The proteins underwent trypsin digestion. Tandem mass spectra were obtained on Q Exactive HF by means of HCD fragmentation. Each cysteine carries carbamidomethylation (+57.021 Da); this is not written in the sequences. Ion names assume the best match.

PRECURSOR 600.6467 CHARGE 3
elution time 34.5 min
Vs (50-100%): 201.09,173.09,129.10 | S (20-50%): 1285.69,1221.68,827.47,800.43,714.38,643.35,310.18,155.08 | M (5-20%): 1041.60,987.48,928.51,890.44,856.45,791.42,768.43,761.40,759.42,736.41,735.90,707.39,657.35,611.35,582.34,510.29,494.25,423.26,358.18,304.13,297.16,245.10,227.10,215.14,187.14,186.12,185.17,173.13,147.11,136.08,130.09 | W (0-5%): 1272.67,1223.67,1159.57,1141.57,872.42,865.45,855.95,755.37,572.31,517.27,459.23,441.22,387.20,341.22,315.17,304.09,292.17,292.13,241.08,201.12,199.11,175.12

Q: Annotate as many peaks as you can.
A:
y1 +K 147.11
y2 +Y 310.18
y3 +I 423.26
y4 +S 510.29
y5 +F 657.35
y6 +G 714.38
y7 +I 827.47
y8 +T 928.51
y9 +L 1041.60
y11 +PM[+15.9949] 1285.69
y11²⁺ 643.35
y12²⁺ +K 707.39
y13²⁺ +G 735.90
y14²⁺ +E 800.43
b2 +AE 201.09
b8 872.42
y1-H2O 129.10
y1-NH3 130.09
y2-H2O 292.17
y11-CH4SO 1221.68
y14-CH4SO²⁺ 768.43
y14-H2O²⁺ 791.42
y15-H2O²⁺ 855.95
a2 173.09
internal-SI-CO 173.13
internal-GK 186.12
internal-LT-CO 187.14
internal-SI 201.12
internal-LT 215.14
internal-PM[+15.9949] 245.10
internal-EGK-H2O 297.16
internal-EGK 315.17
internal-PM[+15.9949]L 358.18
internal-PM[+15.9949]LT 459.23
internal-PM[+15.9949]LTI 572.31
Y immonium 136.08
y13²⁺ 13C 736.41
y15-H2O²⁺ 13C 856.45

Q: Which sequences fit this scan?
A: {"AEEGKPM[+15.9949]LTIGFSIYK": "99%"}

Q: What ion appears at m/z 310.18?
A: m/z: 310.18 | Ion: y2 | Description: the last 2 residues (YK), charge 1+

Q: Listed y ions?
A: y1, y2, y3, y4, y5, y6, y7, y8, y9, y11, y12, y13 and y14.

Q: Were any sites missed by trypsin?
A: None were missed.